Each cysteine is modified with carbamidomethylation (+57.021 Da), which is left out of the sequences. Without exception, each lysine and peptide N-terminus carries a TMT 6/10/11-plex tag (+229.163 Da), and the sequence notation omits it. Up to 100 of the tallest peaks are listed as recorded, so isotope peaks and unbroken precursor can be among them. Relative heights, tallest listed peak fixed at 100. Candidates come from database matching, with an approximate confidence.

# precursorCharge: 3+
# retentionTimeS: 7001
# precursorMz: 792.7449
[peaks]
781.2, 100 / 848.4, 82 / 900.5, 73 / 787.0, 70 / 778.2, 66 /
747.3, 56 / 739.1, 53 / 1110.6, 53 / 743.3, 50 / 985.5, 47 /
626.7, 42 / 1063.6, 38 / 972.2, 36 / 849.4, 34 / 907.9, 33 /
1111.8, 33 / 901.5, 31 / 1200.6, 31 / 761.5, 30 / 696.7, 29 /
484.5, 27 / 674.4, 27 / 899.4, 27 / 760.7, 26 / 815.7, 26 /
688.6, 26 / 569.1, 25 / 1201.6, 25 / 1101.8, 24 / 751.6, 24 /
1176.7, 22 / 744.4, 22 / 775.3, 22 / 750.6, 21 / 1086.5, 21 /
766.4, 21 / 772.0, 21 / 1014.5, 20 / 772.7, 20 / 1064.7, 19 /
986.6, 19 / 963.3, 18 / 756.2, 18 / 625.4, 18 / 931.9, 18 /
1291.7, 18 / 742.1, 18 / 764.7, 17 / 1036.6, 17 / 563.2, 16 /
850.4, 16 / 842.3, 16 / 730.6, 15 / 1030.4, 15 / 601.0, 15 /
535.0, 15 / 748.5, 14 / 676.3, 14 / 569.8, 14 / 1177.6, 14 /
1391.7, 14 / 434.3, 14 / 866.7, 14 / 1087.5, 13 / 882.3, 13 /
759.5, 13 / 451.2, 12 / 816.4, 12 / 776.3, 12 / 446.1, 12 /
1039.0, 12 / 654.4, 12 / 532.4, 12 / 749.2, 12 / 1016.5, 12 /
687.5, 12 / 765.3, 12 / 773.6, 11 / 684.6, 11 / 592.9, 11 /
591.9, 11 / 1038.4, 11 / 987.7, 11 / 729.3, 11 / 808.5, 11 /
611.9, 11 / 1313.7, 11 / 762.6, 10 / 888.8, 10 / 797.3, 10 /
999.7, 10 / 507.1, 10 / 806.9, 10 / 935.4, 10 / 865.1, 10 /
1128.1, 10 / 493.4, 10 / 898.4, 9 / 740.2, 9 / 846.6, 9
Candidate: DTPMLLYLNTHTALEQMR - high
Modified residues: only the fixed ones | Error: -2.2 ppm | Species: Homo sapiens | Stretches of unproven order: P3-M4, Q16-M17
Annotation:
y3 434.3
b2 446.1
y4 563.2
y10^2 601.0
b4 674.4
y5 676.3
y6-H2O 729.3
y12^2 739.1
y6 747.3
y6 iso1 748.5
a5 759.5
precursor-H2O^3 787.0
b12^2 815.7
y7 848.4
y7 iso1 849.4
b6 900.5
b6 iso1 901.5
b14^2 907.9
b15^2 972.2
y8 985.5
y8 iso1 986.6
y17^2 1016.5
b7 1063.6
b7 iso1 1064.7
y9 1086.5
y9 iso1 1087.5
b17^2 1101.8
b8 1176.7
b8 iso1 1177.6
y10 1200.6
y10 iso1 1201.6
y11 1313.7
b10 1391.7

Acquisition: The material is from Homo sapiens. Sample details: fraction: 17. Cleaved with trypsin. Instrument: Orbitrap Fusion Lumos; fragmentation: CID. Fragments were measured at unit resolution, so match them within 0.5 m/z.